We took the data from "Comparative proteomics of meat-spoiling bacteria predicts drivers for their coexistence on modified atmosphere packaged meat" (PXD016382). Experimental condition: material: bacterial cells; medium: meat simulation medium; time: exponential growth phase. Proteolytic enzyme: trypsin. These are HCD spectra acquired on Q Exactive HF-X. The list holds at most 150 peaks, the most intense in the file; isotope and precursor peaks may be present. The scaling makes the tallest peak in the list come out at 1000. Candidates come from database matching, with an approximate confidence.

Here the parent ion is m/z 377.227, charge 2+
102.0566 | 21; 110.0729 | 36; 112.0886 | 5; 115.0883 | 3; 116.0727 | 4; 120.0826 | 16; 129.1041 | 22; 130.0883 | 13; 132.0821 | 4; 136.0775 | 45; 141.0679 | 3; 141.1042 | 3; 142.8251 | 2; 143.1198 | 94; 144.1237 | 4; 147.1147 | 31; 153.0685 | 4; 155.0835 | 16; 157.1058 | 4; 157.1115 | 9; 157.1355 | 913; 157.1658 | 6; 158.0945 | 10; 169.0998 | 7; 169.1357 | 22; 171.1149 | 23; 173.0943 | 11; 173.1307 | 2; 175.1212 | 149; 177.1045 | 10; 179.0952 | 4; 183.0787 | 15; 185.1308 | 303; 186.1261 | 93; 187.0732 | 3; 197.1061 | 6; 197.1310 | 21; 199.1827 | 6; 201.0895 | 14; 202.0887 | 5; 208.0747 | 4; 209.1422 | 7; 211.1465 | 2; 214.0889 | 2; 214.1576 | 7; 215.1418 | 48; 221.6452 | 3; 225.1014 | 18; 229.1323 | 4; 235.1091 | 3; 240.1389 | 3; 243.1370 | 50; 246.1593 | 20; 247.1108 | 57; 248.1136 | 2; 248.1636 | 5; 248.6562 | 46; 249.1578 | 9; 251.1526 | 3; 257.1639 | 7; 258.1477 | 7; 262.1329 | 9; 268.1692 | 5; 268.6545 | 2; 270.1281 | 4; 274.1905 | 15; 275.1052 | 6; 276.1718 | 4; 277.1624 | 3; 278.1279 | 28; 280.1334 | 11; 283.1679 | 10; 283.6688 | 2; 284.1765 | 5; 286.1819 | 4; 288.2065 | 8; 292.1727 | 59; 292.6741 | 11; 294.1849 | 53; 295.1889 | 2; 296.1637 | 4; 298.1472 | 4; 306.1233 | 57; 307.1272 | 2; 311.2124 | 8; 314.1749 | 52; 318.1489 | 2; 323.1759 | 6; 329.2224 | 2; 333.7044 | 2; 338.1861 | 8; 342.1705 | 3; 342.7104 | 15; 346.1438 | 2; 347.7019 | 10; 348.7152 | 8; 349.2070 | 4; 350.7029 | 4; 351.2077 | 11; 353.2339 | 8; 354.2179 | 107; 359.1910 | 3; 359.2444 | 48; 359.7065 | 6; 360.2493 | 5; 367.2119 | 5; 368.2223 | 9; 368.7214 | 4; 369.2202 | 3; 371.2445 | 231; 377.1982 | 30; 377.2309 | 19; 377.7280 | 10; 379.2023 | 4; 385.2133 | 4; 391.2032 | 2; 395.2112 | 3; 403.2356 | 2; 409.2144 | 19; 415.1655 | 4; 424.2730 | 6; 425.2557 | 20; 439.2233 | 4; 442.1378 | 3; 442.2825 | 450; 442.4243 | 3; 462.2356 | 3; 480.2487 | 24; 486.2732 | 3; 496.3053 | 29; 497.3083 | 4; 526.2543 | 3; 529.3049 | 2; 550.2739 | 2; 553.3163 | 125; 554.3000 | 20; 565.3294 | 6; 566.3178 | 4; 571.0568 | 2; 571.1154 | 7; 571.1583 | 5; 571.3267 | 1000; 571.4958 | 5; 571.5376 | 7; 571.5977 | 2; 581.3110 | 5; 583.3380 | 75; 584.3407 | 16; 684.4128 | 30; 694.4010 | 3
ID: GLSHLAR
Reliability: likely, 65%
Alternatives: something else (unlikely, 35%)
Observed mass: 752.439 Da
Assigned peaks: 175.1212 [y1] | 246.1593 [y2] | 359.2444 [y3] | 496.3053 [y4] | 248.6562 [y4^2+] | 583.3380 [y5] | 292.1727 [y5^2+] | 348.7152 [y6^2+] | 171.1149 [b2] | 258.1477 [b3] | 395.2112 [b4] | 157.1115 [y1-H2O] | 158.0945 [y1-NH3] | 229.1323 [y2-NH3] | 565.3294 [y5-H2O] | 283.1679 [y5-H2O^2+] | 240.1389 [b3-H2O] | 143.1198 [a2] | 367.2119 [a4] | 368.2223 [precursor-H2O^2+] | 110.0729 [imm H] | 112.0886 [imm R-NH3] | 144.1237 [a2 iso1] | 249.1578 [y4^2+ iso1] | 283.6688 [y5-H2O^2+ iso1] | 292.6741 [y5^2+ iso1] | 360.2493 [y3 iso1] | 368.7214 [precursor-H2O^2+ iso1] | 369.2202 [precursor-H2O^2+ iso2] | 497.3083 [y4 iso1] | 584.3407 [y5 iso1]